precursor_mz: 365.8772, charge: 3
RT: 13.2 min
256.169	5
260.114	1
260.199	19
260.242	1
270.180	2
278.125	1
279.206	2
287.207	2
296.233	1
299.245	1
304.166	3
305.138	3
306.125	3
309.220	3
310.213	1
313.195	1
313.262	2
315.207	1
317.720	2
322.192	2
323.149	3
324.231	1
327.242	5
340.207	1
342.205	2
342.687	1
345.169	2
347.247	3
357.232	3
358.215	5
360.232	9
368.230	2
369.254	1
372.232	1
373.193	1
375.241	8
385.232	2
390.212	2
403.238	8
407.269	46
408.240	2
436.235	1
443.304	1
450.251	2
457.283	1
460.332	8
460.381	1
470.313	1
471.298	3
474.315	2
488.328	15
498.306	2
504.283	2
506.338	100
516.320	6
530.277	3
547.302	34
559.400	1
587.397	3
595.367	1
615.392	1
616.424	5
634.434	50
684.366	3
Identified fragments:
ion	m/z
y2+	322.19
y5++	342.69
y3+	450.25
y4-NH3+	530.28
y4+	547.30
y5+	684.37
Proposed sequence: LLANHPQFR (good)
Precursor mass error: +10.3 ppm; Matched intensity: 11%; Bond coverage: 4 of 8; Neutral mass: 1094.610 Da; Residues the ladder does not order: L1-N4, F8-R9

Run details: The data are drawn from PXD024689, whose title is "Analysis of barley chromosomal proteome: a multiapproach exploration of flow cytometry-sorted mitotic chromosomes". Sample source (organism): Hordeum vulgare. The study characterises the proteome of barley mitotic metaphase chromosomes purified by flow cytometric sorting, testing several nuclease-assisted protein extraction and peptide fractionation protocols. Enrichment of chromosomal proteins was assessed against the original root-tip homogenate and the chromosome-depleted fraction. Conditions of this sample: strain: Morex. Peptides were generated by digestion with trypsin. MS/MS acquired on maXis.